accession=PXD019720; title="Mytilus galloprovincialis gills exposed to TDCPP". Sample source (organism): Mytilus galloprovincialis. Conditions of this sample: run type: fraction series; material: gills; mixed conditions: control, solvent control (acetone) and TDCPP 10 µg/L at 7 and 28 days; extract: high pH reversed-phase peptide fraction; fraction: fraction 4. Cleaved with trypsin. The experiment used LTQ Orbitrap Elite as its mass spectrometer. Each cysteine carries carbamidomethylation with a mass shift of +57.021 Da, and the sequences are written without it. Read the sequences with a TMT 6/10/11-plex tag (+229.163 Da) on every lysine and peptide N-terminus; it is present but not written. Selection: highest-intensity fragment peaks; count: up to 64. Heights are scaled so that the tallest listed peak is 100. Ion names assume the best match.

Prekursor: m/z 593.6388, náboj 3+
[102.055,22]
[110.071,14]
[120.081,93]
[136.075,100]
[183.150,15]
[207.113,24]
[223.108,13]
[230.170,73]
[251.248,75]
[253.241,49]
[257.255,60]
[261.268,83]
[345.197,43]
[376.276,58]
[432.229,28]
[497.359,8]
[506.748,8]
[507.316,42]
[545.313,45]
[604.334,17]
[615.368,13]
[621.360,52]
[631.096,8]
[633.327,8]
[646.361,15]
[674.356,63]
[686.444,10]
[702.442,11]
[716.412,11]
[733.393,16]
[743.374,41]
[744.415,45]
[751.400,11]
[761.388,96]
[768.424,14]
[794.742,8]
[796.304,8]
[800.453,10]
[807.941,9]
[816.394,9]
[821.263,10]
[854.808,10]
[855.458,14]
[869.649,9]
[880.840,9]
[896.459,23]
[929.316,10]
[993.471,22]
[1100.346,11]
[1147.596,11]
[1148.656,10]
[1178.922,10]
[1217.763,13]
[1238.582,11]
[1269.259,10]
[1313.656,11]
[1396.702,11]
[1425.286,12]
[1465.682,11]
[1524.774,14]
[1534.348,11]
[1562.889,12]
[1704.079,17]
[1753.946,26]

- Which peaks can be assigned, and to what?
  {"102.055": "immonium E", "120.081": "immonium F", "136.075": "immonium Y", "230.170": "cleaved tag", "345.197": "b1", "376.276": "y1", "432.229": "b2", "507.316": "y2", "545.313": "b3", "604.334": "y3-NH3", "621.360": "y3", "646.361": "a4", "674.356": "b4", "733.393": "a5", "743.374": "b5-H2O", "751.400": "y4-NH3", "761.388": "b5", "768.424": "y4", "855.458": "y5", "993.471": "b7-H2O"}

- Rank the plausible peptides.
  * N(+0.98)SLESYSFNMK - 99%

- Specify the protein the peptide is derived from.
  Endoglucanase (MGAL_10B084085, A0A8B6CM62), residues 962 to 972; number of other genes with the same peptide: 3.

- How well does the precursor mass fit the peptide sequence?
  With a calculated m/z of 593.6394, the error comes to -0.9 ppm.